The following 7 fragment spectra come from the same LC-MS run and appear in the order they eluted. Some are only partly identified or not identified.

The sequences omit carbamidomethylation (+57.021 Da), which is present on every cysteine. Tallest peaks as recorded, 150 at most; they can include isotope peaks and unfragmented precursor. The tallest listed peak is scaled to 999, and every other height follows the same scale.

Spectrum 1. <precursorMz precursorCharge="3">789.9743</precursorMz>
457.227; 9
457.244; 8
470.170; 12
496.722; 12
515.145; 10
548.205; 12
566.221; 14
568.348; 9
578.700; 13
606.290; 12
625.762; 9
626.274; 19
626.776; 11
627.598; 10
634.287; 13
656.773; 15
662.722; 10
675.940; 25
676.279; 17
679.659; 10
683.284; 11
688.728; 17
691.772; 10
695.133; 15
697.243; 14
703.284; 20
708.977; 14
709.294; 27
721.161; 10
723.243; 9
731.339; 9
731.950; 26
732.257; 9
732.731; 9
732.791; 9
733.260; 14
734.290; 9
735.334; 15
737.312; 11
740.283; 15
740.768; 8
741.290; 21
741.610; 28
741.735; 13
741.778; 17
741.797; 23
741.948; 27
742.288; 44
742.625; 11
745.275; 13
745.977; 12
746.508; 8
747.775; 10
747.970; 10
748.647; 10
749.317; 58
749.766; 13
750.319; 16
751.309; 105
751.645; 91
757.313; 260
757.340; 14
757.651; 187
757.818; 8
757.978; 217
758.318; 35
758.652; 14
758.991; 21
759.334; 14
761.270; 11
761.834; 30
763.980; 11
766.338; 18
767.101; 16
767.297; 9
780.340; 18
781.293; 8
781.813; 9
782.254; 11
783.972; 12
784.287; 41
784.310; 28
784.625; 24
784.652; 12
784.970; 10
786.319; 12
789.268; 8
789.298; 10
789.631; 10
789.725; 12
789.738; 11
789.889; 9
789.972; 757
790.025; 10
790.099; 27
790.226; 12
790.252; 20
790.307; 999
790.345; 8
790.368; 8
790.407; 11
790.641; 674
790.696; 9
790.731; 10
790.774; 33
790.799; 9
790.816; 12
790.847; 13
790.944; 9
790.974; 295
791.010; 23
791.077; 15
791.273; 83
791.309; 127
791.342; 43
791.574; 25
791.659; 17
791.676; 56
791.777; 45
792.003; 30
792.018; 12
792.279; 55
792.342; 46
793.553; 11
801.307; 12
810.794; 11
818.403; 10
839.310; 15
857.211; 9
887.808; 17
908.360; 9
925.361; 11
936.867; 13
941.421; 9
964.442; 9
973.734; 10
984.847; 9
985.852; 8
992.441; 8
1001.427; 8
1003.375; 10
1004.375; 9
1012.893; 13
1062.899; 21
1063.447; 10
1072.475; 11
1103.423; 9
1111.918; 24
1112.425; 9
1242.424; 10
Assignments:
| m/z | ion |
|---|---|
| 457.24 | y5 |
| 818.40 | y8 |
| 992.44 | y10 |
| 496.72 | y10^2+ |
| 625.76 | y12^2+ |
| 683.28 | y13^2+ |
| 634.29 | b5 |
| 749.32 | b6 |
| 688.73 | b11^2+ |
| 732.26 | b12^2+ |
| 887.81 | b15^2+ |
| 984.85 | b17^2+ |
| 801.31 | y15-H2O^2+ |
| 723.24 | b12-H2O^2+ |
| 1012.89 | b19-H3PO4^2+ |
| 757.31 | p-H3PO4^3+ |
| 783.97 | p-H2O^3+ |
| 784.31 | p-NH3^3+ |
| 789.97 | p^3+ |
| 750.32 | b6 isotope |
| 757.65 | p-H3PO4^3+ isotope |
Suggested sequence: REAYNDSS(+79.97)DEESSSHHGPGVQ (moderate) or REAYNDS(+79.97)SDEESSSHHGPGVQ (very low)
Protein match: DnaJ homolog subfamily A member 2 (DNAJA2, O60884)

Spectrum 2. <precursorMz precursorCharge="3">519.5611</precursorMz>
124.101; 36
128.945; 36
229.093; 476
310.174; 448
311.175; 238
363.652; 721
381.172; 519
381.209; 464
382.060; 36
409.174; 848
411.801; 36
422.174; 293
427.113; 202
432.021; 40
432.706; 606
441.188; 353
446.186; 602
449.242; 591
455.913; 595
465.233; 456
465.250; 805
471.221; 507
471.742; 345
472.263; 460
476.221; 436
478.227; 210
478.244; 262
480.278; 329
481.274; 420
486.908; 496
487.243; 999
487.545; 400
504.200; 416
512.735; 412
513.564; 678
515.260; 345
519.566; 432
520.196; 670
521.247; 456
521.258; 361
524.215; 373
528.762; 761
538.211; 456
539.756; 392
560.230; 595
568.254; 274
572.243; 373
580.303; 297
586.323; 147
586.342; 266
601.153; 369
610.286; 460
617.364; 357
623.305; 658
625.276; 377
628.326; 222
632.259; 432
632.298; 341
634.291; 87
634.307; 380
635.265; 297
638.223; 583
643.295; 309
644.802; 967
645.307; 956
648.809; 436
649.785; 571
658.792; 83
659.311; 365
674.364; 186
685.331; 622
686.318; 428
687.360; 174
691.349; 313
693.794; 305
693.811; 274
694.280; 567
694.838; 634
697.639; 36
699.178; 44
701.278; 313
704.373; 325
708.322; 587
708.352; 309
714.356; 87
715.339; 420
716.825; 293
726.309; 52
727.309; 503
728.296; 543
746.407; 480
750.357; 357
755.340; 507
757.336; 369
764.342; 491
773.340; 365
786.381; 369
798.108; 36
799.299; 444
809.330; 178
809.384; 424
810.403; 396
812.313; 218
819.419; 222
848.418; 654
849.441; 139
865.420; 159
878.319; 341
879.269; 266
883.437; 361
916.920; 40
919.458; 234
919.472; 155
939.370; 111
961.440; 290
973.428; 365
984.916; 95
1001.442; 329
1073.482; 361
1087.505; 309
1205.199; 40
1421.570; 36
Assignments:
| m/z | ion |
|---|---|
| 310.17 | y2 |
| 381.21 | y3 |
| 480.28 | y4 |
| 704.37 | y6 |
| 848.42 | y8 |
| 919.46 | y9 |
| 528.76 | y10^2+ |
| 610.29 | y11^2+ |
| 693.79 | y12^2+ |
| 638.22 | b5 |
| 644.80 | y12-H3PO4^2+ |
| 755.34 | b8-H3PO4 |
| 539.76 | b11-H3PO4^2+ |
| 486.91 | p-H3PO4^3+ |
| 513.56 | p-H2O^3+ |
| 519.57 | p^3+ |
| 645.31 | y12-H3PO4^2+ isotope |
Suggested sequence: AVS(+79.97)YHASGHSVAYK (very high)
Formula: C66H98N19O23P
Protein match: Claudin-18 (CLDN18, P56856)
Residues the ladder does not order: A1-V2, S7-G8, H9-S10, Y13-K14

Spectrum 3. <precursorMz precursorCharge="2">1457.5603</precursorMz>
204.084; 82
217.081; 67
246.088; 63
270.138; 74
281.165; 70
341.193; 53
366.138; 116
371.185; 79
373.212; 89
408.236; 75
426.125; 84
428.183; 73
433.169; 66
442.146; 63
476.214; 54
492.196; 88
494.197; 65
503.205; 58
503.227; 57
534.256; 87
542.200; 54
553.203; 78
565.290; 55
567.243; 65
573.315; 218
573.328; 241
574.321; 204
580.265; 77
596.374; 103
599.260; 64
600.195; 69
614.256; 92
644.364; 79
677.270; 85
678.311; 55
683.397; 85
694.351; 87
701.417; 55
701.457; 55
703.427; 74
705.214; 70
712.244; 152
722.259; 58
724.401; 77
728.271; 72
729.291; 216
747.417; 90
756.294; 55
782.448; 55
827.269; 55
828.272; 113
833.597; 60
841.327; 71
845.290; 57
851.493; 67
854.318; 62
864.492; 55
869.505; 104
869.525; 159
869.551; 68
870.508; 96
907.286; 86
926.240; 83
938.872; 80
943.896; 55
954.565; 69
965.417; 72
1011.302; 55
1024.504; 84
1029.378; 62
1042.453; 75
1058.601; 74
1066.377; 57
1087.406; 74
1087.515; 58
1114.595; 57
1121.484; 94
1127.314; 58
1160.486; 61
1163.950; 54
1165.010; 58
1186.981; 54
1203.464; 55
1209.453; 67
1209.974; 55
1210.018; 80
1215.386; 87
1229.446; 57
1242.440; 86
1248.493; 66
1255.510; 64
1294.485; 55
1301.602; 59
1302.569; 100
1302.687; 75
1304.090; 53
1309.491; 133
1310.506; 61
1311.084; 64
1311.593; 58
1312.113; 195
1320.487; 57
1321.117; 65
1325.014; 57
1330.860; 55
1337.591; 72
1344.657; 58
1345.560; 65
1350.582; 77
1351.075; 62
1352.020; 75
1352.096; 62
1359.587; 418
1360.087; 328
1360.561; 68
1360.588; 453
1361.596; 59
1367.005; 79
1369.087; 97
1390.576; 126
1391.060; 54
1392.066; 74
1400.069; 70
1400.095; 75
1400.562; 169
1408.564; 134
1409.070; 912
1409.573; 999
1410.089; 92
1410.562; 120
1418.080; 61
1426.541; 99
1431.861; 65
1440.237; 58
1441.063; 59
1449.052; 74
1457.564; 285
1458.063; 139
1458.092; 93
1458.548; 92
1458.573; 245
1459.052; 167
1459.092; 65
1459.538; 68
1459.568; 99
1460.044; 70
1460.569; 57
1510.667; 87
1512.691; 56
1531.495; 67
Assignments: none
Suggested sequence: no reliable match

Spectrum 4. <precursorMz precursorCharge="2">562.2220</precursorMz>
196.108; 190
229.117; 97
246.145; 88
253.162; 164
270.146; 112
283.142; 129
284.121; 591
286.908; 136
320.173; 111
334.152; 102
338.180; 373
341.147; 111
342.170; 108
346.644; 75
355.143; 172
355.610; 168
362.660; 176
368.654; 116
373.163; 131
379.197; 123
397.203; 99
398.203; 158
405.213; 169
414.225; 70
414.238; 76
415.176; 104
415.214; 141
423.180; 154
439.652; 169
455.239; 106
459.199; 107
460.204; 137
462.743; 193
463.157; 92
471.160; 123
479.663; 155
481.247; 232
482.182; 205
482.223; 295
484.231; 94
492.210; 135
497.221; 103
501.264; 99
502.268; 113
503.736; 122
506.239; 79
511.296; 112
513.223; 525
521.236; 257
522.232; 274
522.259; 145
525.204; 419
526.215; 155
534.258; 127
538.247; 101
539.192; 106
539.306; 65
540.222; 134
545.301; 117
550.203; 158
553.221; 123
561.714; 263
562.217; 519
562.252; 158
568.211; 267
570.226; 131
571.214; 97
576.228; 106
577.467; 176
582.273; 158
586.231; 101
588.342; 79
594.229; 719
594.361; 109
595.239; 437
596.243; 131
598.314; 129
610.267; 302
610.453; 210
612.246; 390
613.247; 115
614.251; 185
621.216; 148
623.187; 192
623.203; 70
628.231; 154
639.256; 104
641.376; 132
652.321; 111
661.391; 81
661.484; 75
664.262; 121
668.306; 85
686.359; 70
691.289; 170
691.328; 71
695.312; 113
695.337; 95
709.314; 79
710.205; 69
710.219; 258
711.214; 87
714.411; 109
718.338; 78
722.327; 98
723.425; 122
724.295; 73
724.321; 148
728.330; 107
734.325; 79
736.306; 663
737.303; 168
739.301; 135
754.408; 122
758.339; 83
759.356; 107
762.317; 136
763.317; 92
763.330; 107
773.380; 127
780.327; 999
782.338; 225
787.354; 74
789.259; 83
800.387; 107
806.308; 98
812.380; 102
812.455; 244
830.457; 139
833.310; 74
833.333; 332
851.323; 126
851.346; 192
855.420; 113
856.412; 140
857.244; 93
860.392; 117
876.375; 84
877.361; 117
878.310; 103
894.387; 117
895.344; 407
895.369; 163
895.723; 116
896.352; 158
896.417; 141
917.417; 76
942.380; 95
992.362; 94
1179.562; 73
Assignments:
| m/z | ion |
|---|---|
| 246.15 | y2 |
| 414.24 | y4 |
| 501.26 | y5 |
| 758.34 | y7 |
| 855.42 | y8 |
| 463.16 | b4 |
| 623.19 | b5 |
| 710.22 | b6 |
| 878.31 | b8 |
| 992.36 | b9 |
| 229.12 | y2-NH3 |
| 397.20 | y4-NH3 |
| 484.23 | y5-NH3 |
| 525.20 | b5-H3PO4 |
| 612.25 | b6-H3PO4 |
| 789.26 | b7-H2O |
| 780.33 | b8-H3PO4 |
| 894.39 | b9-H3PO4 |
| 553.22 | p-H2O^2+ |
| 613.25 | b6-H3PO4 isotope |
Suggested sequence: TS(+79.97)PPCSPANL (low) or TSPPCS(+79.97)PANL (very low) or T(+79.97)SPPCSPANL (very low)

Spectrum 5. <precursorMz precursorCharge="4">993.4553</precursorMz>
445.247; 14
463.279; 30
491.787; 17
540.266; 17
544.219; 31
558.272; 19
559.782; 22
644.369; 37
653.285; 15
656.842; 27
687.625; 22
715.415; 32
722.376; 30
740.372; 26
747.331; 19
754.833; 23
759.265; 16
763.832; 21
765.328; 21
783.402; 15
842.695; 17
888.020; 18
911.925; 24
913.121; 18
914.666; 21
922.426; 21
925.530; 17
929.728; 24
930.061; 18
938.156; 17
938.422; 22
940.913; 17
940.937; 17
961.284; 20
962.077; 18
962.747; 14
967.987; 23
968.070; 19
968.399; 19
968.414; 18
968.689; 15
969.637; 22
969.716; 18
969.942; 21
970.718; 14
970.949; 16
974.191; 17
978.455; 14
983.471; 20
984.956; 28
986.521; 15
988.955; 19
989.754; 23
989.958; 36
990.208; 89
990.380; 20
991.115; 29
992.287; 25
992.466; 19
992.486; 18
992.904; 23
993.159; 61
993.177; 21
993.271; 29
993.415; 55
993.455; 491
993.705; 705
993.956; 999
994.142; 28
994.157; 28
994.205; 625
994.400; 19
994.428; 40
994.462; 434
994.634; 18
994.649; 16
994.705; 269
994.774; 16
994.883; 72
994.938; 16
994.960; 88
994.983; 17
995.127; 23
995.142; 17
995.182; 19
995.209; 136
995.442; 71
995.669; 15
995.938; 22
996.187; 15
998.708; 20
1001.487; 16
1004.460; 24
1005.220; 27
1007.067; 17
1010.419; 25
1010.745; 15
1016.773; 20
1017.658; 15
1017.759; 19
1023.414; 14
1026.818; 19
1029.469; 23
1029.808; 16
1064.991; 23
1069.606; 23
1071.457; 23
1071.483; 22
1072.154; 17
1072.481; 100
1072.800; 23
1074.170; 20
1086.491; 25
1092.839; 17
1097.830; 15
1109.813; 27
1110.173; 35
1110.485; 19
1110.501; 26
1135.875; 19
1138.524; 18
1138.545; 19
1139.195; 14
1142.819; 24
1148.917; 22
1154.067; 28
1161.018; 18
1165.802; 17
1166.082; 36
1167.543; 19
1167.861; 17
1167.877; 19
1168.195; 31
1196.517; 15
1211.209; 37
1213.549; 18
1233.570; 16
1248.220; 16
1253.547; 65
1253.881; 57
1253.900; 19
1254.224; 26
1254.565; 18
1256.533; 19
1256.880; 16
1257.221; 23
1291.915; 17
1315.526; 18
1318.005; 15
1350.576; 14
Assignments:
| m/z | ion |
|---|---|
| 644.37 | y6 |
| 715.42 | y7 |
| 925.53 | y9 |
| 463.28 | y9^2+ |
| 491.79 | y10^2+ |
| 1069.61 | y11 |
| 656.84 | y13^2+ |
| 1138.52 | y31^3+ |
| 1167.54 | y32^3+ |
| 1253.55 | y34^3+ |
| 968.69 | y35^4+ |
| 558.27 | b5 |
| 1001.49 | b9 |
| 922.43 | b16^2+ |
| 929.73 | b24^3+ |
| 968.07 | b25^3+ |
| 1109.81 | b30^3+ |
| 938.42 | y18-H2O^2+ |
| 540.27 | b5-H2O |
| 740.37 | b7-H2O |
| 983.47 | b9-H2O |
| 988.96 | p-H2O^4+ |
| 993.46 | p^4+ |
| 930.06 | b24^3+ isotope |
| 968.40 | b25^3+ isotope |
| 993.71 | p^4+ isotope |
| 993.96 | p^4+ 2nd isotope |
| 994.21 | p^4+ 3rd isotope |
| 1167.88 | y32^3+ isotope |
| 1253.88 | y34^3+ isotope |
| 1254.22 | y34^3+ 2nd isotope |
| 1254.57 | y34^3+ 3rd isotope |
Suggested sequence: VLEESSIENQDVSQERPHS(+79.97)N(+0.98)GELQDSGPLAQQLAGK (very low)

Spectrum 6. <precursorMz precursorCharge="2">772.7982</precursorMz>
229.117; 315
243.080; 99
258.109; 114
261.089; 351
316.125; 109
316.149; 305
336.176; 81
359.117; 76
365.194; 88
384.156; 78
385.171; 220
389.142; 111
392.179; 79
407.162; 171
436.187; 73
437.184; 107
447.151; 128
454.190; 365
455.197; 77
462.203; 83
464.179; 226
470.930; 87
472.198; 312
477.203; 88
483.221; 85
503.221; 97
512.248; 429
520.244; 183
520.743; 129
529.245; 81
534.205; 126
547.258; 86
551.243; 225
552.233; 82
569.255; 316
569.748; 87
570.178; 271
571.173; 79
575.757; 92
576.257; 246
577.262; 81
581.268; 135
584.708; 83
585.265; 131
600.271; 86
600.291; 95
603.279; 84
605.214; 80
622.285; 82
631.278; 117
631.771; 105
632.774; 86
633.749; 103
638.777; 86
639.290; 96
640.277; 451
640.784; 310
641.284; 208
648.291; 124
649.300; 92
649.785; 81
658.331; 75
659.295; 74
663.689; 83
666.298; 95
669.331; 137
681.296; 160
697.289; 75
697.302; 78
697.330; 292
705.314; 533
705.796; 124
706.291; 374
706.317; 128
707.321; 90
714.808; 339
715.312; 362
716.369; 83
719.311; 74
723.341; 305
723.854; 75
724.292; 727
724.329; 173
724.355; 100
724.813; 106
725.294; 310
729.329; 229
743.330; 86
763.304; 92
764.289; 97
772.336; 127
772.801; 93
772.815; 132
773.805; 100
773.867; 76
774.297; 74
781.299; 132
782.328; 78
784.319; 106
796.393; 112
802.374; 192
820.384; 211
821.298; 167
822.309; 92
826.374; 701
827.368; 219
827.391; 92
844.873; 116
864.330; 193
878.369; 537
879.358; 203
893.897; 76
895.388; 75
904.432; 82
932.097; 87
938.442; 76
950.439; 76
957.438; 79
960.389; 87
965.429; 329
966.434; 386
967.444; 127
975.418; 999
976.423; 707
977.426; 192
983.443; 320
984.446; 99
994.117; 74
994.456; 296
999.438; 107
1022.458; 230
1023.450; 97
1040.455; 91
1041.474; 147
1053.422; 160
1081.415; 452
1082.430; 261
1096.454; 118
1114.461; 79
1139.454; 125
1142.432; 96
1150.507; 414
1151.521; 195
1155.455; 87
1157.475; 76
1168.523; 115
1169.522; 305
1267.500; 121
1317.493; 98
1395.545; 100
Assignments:
| m/z | ion |
|---|---|
| 407.16 | y3 |
| 464.18 | y4 |
| 724.29 | y6 |
| 878.37 | y8 |
| 975.42 | y9 |
| 1142.43 | y10 |
| 229.12 | b2 |
| 316.15 | b3 |
| 570.18 | b5 |
| 764.29 | b7 |
| 821.30 | b8 |
| 1081.42 | b10 |
| 1395.55 | b13 |
| 261.09 | y2-H2O |
| 389.14 | y3-H2O |
| 447.15 | y4-NH3 |
| 706.29 | y6-H2O |
| 763.30 | y7-H2O |
| 385.17 | b4-H2O |
| 472.20 | b5-H3PO4 |
| 569.26 | b6-H3PO4 |
| 666.30 | b7-H3PO4 |
| 820.38 | b9-H3PO4 |
| 983.44 | b10-H3PO4 |
| 1040.46 | b11-H3PO4 |
| 1168.52 | b12-H3PO4 |
| 1053.42 | a10 |
| 772.80 | p^2+ |
| 512.25 | PPGPY internal |
| 600.27 | PGPYGQ internal |
| 822.31 | b8 isotope |
| 976.42 | y9 isotope |
| 977.43 | y9 2nd isotope |
| 984.45 | b10-H3PO4 isotope |
Suggested sequence: DLSSS(+79.97)PPGPYGQEM (low) or DLSS(+79.97)SPPGPYGQEM (very low)
Protein match: 5'-AMP-activated protein kinase subunit beta-2 (PRKAB2, O43741)

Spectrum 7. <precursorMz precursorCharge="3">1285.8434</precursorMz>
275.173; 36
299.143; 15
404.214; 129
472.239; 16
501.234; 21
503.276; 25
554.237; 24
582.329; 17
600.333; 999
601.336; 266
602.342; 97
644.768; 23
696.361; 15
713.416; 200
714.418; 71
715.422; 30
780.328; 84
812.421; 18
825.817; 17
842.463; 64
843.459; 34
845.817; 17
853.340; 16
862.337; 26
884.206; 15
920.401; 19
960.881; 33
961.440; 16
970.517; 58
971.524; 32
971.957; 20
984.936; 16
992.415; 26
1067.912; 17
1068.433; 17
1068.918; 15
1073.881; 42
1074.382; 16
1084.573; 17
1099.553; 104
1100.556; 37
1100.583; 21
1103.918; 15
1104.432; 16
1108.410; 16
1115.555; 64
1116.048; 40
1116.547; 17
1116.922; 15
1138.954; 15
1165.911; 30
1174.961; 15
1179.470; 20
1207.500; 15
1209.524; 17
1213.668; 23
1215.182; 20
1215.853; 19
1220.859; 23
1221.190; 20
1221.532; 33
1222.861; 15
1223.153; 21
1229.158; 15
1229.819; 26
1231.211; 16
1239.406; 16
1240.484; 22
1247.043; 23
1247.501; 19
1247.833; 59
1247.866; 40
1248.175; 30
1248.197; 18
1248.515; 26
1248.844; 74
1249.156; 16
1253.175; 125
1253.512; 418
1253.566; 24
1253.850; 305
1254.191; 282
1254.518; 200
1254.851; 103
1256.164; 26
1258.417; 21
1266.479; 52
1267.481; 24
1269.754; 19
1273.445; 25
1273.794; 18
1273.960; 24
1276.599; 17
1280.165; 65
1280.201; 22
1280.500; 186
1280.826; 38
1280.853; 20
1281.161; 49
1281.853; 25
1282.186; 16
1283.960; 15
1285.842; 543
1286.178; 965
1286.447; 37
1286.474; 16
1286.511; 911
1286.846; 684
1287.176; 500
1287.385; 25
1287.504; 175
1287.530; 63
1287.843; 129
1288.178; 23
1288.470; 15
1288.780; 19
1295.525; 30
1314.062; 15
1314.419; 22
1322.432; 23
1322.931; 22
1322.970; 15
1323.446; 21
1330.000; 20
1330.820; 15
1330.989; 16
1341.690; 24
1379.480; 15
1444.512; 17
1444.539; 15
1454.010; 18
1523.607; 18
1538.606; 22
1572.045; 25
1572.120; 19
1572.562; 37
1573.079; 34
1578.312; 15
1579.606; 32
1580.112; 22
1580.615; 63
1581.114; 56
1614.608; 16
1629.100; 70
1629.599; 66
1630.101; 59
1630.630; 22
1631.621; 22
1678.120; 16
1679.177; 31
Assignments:
| m/z | ion |
|---|---|
| 275.17 | y2 |
| 404.21 | y3 |
| 503.28 | y4 |
| 600.33 | y5 |
| 713.42 | y6 |
| 842.46 | y7 |
| 970.52 | y8 |
| 1099.55 | y9 |
| 1341.69 | y11 |
| 1067.91 | y17^2+ |
| 1138.95 | y19^2+ |
| 1295.53 | y22^2+ |
| 1538.61 | y26^2+ |
| 1179.47 | y30^3+ |
| 1247.50 | y32^3+ |
| 554.24 | b5 |
| 780.33 | b7 |
| 992.42 | b9 |
| 1266.48 | b11 |
| 1579.61 | b14 |
| 825.82 | b15^2+ |
| 1073.88 | b19^2+ |
| 1322.43 | b23^2+ |
| 1572.05 | b27^2+ |
| 582.33 | y5-H2O |
| 1068.43 | b20-H3PO4^2+ |
| 1108.41 | b20-H2O^2+ |
| 1165.91 | b21-NH3^2+ |
| 1273.45 | b23-H3PO4^2+ |
| 1330.00 | b24-H3PO4^2+ |
| 1253.18 | p-H3PO4^3+ |
| 1280.17 | p-NH3^3+ |
| 1285.84 | p^3+ |
| 601.34 | y5 isotope |
| 602.34 | y5 2nd isotope |
| 714.42 | y6 isotope |
| 715.42 | y6 2nd isotope |
| 843.46 | y7 isotope |
| 971.52 | y8 isotope |
| 1074.38 | b19^2+ isotope |
| 1100.56 | y9 isotope |
| 1247.83 | y32^3+ isotope |
| 1248.18 | y32^3+ 2nd isotope |
| 1248.52 | y32^3+ 3rd isotope |
| 1253.51 | p-H3PO4^3+ isotope |
| 1253.85 | p-H3PO4^3+ 2nd isotope |
| 1254.19 | p-H3PO4^3+ 3rd isotope |
| 1267.48 | b11 isotope |
| 1280.50 | p-NH3^3+ isotope |
| 1280.83 | p-NH3^3+ 2nd isotope |
| 1281.16 | p-NH3^3+ 3rd isotope |
| 1286.18 | p^3+ isotope |
| 1286.51 | p^3+ 2nd isotope |
| 1286.85 | p^3+ 3rd isotope |
| 1322.93 | b23^2+ isotope |
Suggested sequence: N(+0.98)GFPHPEPDCNPSEAAS(+79.97)EESNS(+79.97)EIEQEIPVEQK (high)
Formula: C154H233N41O69P2S
Protein match: Nucleolar RNA helicase 2 (DDX21, Q9NR30)
Residues the ladder does not order: G2-F3, P4-H5, P6-E7, P8-D9, C10-N11, P12-E14, S17-E19, S20-S22, Q32-K33

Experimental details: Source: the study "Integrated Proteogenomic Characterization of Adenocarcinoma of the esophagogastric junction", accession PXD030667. Sampled organism(s): Homo sapiens. Digest: trypsin. Acquired on autoflex.